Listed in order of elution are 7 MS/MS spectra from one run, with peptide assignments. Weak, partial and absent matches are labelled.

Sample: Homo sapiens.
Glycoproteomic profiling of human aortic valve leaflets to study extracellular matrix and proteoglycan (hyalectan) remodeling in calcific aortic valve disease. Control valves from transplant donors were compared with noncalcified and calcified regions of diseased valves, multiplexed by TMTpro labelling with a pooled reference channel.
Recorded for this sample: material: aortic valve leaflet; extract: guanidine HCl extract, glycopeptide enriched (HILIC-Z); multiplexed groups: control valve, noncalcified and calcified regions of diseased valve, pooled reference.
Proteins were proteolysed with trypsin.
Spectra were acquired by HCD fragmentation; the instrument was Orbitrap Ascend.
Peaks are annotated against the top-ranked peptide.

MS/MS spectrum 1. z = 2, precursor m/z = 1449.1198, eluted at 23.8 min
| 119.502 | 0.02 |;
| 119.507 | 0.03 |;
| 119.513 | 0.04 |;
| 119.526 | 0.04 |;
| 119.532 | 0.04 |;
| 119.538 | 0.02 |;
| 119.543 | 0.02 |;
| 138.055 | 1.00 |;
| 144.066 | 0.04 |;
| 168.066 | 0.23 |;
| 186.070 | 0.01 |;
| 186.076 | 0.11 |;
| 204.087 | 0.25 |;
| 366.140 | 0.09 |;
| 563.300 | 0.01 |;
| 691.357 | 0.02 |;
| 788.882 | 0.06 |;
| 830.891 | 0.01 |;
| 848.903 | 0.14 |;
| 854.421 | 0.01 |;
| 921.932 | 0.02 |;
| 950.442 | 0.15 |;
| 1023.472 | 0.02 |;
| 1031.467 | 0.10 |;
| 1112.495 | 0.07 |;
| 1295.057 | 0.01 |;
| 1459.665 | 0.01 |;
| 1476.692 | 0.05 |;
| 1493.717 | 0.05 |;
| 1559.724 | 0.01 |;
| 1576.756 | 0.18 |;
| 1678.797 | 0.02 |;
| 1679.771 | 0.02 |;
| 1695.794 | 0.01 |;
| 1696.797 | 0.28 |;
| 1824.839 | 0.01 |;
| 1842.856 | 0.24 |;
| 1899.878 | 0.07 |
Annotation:
  563.300 b2
  691.357 b3
  854.421 b4
  950.442 b5-H2O
  138.055 HexNAc fragment
  144.066 HexNAc fragment
  168.066 HexNAc-2H2O
  186.076 HexNAc-H2O
  204.087 HexNAc
  366.140 HexHexNAc
  848.903 Y1++
  921.932 Y1+Fuc++
  1023.472 Y2+Fuc++
  1031.467 Y3++
  1112.495 Y4++
  1493.717 Y0
  1696.797 Y1
  1842.856 Y1+Fuc
  1899.878 Y2
Top candidate: (tmtpro)-EEQYN(HexNAc3Hex4Fuc1)STYR (prob. 90%)
PTMs: a TMTpro tag on the N-terminus and an N-glycan of composition HexNAc3Hex4Fuc1 on N5; Chemical formula: C112[13C]7H186N18[15N]2O62; Monoisotopic mass: 2896.2192 Da

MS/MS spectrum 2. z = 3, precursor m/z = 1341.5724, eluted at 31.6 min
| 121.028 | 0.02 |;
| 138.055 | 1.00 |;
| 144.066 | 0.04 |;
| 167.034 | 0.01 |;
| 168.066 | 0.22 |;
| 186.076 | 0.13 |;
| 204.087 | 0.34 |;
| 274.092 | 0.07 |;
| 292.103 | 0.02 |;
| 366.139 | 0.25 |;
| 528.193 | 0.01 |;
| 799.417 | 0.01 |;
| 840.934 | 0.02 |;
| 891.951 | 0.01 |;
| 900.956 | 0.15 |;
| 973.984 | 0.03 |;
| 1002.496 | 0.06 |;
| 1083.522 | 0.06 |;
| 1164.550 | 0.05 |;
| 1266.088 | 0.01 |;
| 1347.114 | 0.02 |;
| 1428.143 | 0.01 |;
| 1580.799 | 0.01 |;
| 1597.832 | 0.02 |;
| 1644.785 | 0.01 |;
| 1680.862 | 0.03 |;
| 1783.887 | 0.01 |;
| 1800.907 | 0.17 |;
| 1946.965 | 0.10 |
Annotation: nothing assigned
Top candidate: unidentified

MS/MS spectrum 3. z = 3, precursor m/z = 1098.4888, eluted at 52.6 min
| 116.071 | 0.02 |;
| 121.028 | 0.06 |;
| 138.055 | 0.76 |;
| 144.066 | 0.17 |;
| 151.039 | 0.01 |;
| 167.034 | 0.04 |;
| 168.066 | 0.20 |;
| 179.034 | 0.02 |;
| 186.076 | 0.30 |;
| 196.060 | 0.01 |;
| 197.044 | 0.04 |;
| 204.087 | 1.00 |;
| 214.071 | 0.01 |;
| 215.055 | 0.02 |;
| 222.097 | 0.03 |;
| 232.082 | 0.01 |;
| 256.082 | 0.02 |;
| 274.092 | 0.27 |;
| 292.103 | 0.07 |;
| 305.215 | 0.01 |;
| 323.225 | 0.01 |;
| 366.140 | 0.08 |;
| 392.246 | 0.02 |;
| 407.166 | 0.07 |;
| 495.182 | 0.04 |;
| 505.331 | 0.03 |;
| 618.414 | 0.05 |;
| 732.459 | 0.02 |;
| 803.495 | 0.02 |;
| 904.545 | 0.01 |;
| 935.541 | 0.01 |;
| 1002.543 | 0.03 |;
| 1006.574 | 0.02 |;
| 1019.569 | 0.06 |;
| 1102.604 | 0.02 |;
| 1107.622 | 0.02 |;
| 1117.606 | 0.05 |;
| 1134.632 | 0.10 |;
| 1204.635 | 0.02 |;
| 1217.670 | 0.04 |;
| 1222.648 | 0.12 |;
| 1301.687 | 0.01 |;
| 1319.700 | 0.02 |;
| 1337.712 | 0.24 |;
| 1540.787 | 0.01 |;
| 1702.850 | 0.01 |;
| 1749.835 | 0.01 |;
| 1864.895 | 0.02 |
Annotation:
  116.071 y1
  392.246 b1
  505.331 b2
  618.414 b3
  732.459 b4
  803.495 b5
  904.545 b6
  1019.569 b7
  1002.543 b7-NH3
  138.055 HexNAc fragment
  144.066 HexNAc fragment
  168.066 HexNAc-2H2O
  186.076 HexNAc-H2O
  204.087 HexNAc
  366.140 HexHexNAc
  1134.632 Y0
  1337.712 Y1
  1540.787 Y2
  1702.850 Y3
  1864.895 Y4
  305.215 cleaved tag
Top candidate: (tmtpro)-SIINATDP, glycosylated (about 2159 Da of glycan, composition uncertain) (prob. 90%)

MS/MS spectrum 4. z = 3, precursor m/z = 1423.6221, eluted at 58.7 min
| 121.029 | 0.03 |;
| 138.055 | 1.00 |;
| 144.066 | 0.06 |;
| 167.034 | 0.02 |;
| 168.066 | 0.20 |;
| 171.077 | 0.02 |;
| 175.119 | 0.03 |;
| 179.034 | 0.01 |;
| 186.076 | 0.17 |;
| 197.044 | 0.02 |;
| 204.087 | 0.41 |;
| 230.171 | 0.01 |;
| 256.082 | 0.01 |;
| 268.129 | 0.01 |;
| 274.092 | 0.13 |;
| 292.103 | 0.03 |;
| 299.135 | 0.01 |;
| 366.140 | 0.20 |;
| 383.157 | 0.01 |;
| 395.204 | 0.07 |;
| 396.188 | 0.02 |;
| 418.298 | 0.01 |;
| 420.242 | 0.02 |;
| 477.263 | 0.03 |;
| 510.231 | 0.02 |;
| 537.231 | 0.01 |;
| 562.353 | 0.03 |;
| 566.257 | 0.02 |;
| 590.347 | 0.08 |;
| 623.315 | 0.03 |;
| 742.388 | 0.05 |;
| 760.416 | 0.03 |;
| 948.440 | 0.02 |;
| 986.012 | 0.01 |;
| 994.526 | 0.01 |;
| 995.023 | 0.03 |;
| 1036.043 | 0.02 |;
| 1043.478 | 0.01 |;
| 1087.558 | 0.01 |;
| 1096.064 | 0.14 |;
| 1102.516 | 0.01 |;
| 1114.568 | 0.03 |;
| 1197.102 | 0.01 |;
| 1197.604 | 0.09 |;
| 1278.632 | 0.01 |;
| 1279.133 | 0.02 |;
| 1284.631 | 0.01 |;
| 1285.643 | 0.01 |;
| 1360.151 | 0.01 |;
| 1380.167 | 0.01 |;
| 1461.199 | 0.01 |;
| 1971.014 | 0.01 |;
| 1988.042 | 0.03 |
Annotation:
  175.119 y1
  742.388 y5
  1043.478 y8
  418.298 b1
  138.055 HexNAc fragment
  144.066 HexNAc fragment
  168.066 HexNAc-2H2O
  186.076 HexNAc-H2O
  204.087 HexNAc
  274.092 NeuAc-H2O
  292.103 NeuAc
  366.140 HexHexNAc
  994.526 Y0++
  1096.064 Y1++
  1197.604 Y2++
  1278.632 Y3++
  1988.042 Y0
  995.023 Y0++ iso1
  1279.133 Y3++ iso1
Top candidate: (tmtpro)-LAN(HexNAc5Hex6NeuAc1)LTQGEDQYYLR isolated at M+2 (prob. 90%)
PTMs: a TMTpro tag on the N-terminus and an N-glycan of composition HexNAc5Hex6NeuAc1 on N3; Chemical formula: C169[13C]7H281N27[15N]2O91; Monoisotopic mass: 4265.8428 Da

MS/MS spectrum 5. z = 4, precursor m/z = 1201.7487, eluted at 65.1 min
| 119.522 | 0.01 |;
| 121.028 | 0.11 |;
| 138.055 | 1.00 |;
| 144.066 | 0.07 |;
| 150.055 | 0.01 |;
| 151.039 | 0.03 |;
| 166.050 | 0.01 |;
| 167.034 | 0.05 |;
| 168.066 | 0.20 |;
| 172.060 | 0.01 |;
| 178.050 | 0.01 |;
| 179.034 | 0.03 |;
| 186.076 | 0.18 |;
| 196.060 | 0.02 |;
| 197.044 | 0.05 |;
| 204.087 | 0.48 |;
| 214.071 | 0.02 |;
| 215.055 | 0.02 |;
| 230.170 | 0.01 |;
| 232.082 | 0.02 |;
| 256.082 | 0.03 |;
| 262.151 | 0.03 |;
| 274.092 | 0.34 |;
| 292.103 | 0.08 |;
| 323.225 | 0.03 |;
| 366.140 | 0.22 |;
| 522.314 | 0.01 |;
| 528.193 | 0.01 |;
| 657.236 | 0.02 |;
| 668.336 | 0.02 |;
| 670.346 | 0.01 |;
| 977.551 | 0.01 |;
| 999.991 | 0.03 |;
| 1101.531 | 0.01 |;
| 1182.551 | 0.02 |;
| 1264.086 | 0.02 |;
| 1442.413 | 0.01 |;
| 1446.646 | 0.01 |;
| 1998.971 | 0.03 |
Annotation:
  262.151 y2
  668.336 y6
  1101.531 y10
  138.055 HexNAc fragment
  144.066 HexNAc fragment
  168.066 HexNAc-2H2O
  186.076 HexNAc-H2O
  204.087 HexNAc
  274.092 NeuAc-H2O
  292.103 NeuAc
  366.140 HexHexNAc
  528.193 Hex2HexNAc
  657.236 HexHexNAcNeuAc
  999.991 Y1++
  1182.551 Y3++
  1998.971 Y1
Top candidate: (tmtpro)-FENQTGFPPPDSR plus an N-glycan near 3008 Da; its composition is open (prob. 90%)

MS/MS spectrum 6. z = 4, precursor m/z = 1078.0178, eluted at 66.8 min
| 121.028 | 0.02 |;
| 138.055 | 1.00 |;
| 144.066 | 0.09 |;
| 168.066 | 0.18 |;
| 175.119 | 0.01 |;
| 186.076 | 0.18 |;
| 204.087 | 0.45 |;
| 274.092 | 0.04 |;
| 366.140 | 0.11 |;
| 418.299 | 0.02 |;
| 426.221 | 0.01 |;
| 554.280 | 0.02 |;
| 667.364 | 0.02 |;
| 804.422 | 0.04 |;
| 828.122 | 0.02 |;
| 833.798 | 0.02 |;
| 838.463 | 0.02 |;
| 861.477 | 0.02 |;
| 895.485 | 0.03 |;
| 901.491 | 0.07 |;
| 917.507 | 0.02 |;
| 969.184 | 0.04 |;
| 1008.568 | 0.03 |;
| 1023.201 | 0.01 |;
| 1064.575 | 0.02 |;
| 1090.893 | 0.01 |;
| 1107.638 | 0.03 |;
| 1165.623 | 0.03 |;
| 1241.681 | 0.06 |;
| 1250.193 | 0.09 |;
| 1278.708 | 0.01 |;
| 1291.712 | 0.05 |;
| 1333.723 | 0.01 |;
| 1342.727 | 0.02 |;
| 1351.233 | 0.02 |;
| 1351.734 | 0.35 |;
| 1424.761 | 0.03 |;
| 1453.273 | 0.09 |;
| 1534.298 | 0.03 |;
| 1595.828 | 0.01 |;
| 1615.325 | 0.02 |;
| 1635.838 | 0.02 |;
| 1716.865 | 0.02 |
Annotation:
  175.119 y1
  426.221 y3
  554.280 y4
  667.364 y5
  804.422 y6
  917.507 y7
  1064.575 y8
  1165.623 y9
  1278.708 y10
  418.299 b1
  838.463 b5
  895.485 b6
  1008.568 b7
  1107.638 b8
  138.055 HexNAc fragment
  144.066 HexNAc fragment
  168.066 HexNAc-2H2O
  186.076 HexNAc-H2O
  204.087 HexNAc
  366.140 HexHexNAc
  833.798 Y0+++
  901.491 Y1+++
  969.184 Y2+++
  1023.201 Y3+++
  1250.193 Y0++
  1351.734 Y1++
  1424.761 Y1+Fuc++
  1453.273 Y2++
  1534.298 Y3++
  1615.325 Y4++
Top candidate: (tmtpro)-LGSFEGLVN(HexNAc5Hex4Fuc1)LTFIHLQHNR (prob. 90%)
PTMs: a TMTpro tag on the N-terminus and an N-glycan of composition HexNAc5Hex4Fuc1 on N9; Chemical formula: C178[13C]7H295N35[15N]2O79; Monoisotopic mass: 4308.0379 Da

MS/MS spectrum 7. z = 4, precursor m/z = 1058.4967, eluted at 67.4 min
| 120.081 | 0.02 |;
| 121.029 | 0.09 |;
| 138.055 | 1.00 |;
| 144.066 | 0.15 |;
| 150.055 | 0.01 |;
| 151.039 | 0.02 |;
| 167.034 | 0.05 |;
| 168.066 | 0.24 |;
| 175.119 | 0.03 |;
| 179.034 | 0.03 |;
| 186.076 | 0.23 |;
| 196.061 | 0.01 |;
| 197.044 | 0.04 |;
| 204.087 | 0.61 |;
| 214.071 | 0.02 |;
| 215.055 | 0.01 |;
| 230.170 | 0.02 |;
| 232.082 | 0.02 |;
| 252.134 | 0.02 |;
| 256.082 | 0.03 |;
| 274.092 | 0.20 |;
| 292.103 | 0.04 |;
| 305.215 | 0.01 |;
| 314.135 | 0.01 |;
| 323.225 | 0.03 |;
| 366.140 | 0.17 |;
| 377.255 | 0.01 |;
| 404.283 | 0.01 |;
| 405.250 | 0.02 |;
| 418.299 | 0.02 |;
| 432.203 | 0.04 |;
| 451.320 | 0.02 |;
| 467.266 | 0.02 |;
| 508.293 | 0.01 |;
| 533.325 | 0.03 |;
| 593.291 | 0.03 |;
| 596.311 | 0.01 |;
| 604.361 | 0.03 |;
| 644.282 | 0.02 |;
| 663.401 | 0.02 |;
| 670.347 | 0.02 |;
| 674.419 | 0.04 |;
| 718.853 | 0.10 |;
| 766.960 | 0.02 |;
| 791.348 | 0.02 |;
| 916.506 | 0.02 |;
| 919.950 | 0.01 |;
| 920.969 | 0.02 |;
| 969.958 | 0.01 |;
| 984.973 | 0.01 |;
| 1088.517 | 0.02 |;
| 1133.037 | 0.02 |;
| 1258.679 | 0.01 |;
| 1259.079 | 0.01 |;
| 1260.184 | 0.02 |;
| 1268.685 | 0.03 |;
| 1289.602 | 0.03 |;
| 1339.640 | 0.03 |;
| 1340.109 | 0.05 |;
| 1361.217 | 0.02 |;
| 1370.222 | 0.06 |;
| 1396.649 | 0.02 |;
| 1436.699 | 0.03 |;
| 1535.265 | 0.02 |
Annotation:
  175.119 y1
  674.419 y6
  418.299 b1
  533.325 b2
  604.361 b3
  916.506 b6
  138.055 HexNAc fragment
  144.066 HexNAc fragment
  168.066 HexNAc-2H2O
  186.076 HexNAc-H2O
  204.087 HexNAc
  274.092 NeuAc-H2O
  292.103 NeuAc
  366.140 HexHexNAc
  1268.685 Y0++
  1370.222 Y1++
  120.081 F immonium
  305.215 cleaved tag
Top candidate: (tmtpro)-LDAPTNLQFVNETDSTVLVR, glycosylated (about 1695 Da of glycan, composition uncertain) (prob. 90%)